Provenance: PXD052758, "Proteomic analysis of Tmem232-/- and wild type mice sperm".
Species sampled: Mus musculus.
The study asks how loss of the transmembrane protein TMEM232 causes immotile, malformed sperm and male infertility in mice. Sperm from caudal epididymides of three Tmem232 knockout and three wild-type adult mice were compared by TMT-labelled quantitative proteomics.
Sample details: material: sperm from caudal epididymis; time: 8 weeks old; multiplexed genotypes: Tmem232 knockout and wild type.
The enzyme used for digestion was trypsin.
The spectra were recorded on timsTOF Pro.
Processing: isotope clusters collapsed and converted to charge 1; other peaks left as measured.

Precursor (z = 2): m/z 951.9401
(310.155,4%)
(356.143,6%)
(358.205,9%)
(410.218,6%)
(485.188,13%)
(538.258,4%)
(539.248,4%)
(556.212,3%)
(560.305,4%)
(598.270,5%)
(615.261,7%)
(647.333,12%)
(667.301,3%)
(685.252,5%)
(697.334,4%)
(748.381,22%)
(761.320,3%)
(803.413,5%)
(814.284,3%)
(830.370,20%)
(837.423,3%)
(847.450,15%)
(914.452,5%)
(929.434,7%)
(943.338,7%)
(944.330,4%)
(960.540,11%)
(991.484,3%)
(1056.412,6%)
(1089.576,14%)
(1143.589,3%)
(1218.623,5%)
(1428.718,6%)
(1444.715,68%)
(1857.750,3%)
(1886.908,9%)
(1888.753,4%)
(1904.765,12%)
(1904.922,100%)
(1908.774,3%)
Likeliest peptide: [Gln->pyro-Glu]-QMSEPEEELVTSTTPNK
Certainty: 0.99
Modifications: cyclisation to pyroglutamate on the N-terminus; Molecular formula: C79H127N19O33S; Precursor mass error: +4.8 ppm; Share of listed intensity explained: 49%; Backbone bonds with an ion: 10 of 16; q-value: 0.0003; Source protein: Sperm equatorial segment protein 1 (Spesp1, Q9D5A0)
Labelled peaks: 356.143 is int(EPE), 358.205 is y3, 485.188 is int(EPEE), 556.212 is b5, 560.305 is y5, 598.270 is int(PEEEL), 647.333 is y6, 685.252 is b6, 697.334 is int(PEEELV), 748.381 is y7, 814.284 is b7, 847.450 is y8, 943.338 is b8, 960.540 is y9, 1056.412 is b9, 1089.576 is y10, 1218.623 is y11, 1444.715 is y13